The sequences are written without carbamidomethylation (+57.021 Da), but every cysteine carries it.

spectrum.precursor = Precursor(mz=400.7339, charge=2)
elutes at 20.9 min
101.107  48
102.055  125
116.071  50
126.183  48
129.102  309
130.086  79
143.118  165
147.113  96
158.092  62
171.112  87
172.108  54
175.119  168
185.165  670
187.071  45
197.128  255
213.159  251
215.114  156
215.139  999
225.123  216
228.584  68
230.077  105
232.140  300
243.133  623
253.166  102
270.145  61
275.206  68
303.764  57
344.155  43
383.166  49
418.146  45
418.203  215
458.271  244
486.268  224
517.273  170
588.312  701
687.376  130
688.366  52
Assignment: IVAVGEGR
P(correct): 99%
Modifications: none; Molecular formula: C34H61N11O11; Calculated mass: 799.4552 Da; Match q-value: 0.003
What each peak is: 102.055 is imm. E; 143.118 is internal-VA-CO; 158.092 is y(1)-NH3; 171.112 is internal-VA; 175.119 is y(1); 185.165 is a(2); 187.071 is internal-GE; 213.159 is b(2); 215.114 is y(2)-NH3; 232.140 is y(2); 344.155 is y(3)-NH3; 418.203 is y(4); 517.273 is y(5); 588.312 is y(6); 687.376 is y(7)

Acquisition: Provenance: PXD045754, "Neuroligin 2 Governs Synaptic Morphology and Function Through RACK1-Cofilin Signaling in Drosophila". Origin (species): Drosophila melanogaster. Experimental condition: extract: affinity pull-down. Enzymatic digestion was performed using trypsin. Instrument = Q Exactive; fragmentation = HCD.